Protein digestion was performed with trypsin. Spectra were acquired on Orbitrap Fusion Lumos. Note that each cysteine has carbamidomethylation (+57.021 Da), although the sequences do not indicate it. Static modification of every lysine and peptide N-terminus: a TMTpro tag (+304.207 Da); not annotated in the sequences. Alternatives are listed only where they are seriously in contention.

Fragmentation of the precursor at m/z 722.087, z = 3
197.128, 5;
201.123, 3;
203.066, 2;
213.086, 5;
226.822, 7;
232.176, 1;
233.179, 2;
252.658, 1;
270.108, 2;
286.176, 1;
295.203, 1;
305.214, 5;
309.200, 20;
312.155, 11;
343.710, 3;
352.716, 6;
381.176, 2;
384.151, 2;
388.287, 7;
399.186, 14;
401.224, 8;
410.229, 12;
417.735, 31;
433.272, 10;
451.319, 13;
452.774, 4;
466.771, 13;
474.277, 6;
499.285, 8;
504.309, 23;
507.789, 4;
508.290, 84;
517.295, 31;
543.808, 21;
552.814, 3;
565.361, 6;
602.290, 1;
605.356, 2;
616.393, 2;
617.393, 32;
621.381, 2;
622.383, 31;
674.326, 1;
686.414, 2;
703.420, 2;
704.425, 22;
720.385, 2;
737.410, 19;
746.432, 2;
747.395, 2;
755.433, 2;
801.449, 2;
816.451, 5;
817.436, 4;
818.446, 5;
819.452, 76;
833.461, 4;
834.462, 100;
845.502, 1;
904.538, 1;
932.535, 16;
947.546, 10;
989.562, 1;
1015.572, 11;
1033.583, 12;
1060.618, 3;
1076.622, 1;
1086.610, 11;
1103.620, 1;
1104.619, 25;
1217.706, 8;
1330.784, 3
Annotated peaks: y1 +K at 451.319 | y2 +N at 565.361 | y3 +G at 622.383 | y4 +D at 737.410 | y5 +P at 834.462 | y5++ at 417.735 | y6 +L at 947.546 | y6++ at 474.277 | b1 +Q at 433.272 | b2 +A at 504.309 | b3 +L at 617.393 | b4 +S at 704.425 | b5 +D at 819.452 | b6 +I at 932.535 | b7 +T at 1033.583 | b8 +A at 1104.619 | b9 +I at 1217.706 | b10 +L at 1330.784 | y3-NH3 at 605.356 | y4-NH3 at 720.385 | y5-H2O at 816.451 | y5-NH3 at 817.436 | b4-H2O at 686.414 | b7-H2O at 1015.572 | b8-H2O at 1086.610 | a6 at 904.538 | a8 at 1076.622 | internal LS at 201.123 | internal SD at 203.066 | internal PD at 213.086 | internal PDG at 270.108 | internal ITA at 286.176 | internal PDGN at 384.151 | cleaved tag at 305.214
Suggested sequence: QALSDITAILPDGNK
Estimated probability: 0.99
Chemical formula: C83[13C]14H164N20[15N]4O30
Neutral mass: 2163.239 Da